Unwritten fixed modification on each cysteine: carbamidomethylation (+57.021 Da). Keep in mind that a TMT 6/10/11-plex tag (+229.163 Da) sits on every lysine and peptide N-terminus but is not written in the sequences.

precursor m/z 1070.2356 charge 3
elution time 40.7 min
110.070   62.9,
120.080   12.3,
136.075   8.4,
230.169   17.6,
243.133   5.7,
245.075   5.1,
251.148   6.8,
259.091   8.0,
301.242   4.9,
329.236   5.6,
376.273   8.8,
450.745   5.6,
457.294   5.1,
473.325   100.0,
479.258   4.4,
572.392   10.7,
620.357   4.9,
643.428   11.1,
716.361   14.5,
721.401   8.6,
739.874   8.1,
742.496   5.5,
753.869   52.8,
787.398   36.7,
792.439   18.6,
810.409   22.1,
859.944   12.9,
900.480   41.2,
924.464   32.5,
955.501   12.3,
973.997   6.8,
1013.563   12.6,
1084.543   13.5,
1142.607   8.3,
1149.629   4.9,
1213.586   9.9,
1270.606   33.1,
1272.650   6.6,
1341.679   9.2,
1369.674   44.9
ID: VQYTAYEEGVHLVEVLYDEVAVPK [very strong, 99%]
PTMs: only the fixed ones | Precursor mass error: -8.1 ppm | Share of listed intensity explained: 78% | Bond coverage: 21 of 23
Assigned peaks:
110.070   62.9 = imm. H,
120.080   12.3 = ?,
136.075   8.4 = imm. Y,
230.169   17.6 = intact tag,
243.133   5.7 = ?,
245.075   5.1 = DE internal,
251.148   6.8 = HL internal,
259.091   8.0 = EE internal,
301.242   4.9 = a1,
329.236   5.6 = b1,
376.273   8.8 = y1,
450.745   5.6 = ?,
457.294   5.1 = b2,
473.325   100.0 = y2,
479.258   4.4 = HLVE internal,
572.392   10.7 = y3,
620.357   4.9 = b3,
643.428   11.1 = y4,
716.361   14.5 = ?,
721.401   8.6 = b4,
739.874   8.1 = ?,
742.496   5.5 = y5,
753.869   52.8 = b11²⁺,
787.398   36.7 = ?,
792.439   18.6 = b5,
810.409   22.1 = b12²⁺,
859.944   12.9 = b13²⁺,
900.480   41.2 = ?,
924.464   32.5 = b14²⁺,
955.501   12.3 = b6,
973.997   6.8 = b15²⁺,
1013.563   12.6 = ?,
1084.543   13.5 = b7,
1142.607   8.3 = ?,
1149.629   4.9 = y8,
1213.586   9.9 = b8,
1270.606   33.1 = b9,
1272.650   6.6 = ?,
1341.679   9.2 = a10,
1369.674   44.9 = b10

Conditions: The proteins had been digested by trypsin. The data were collected using HCD fragmentation.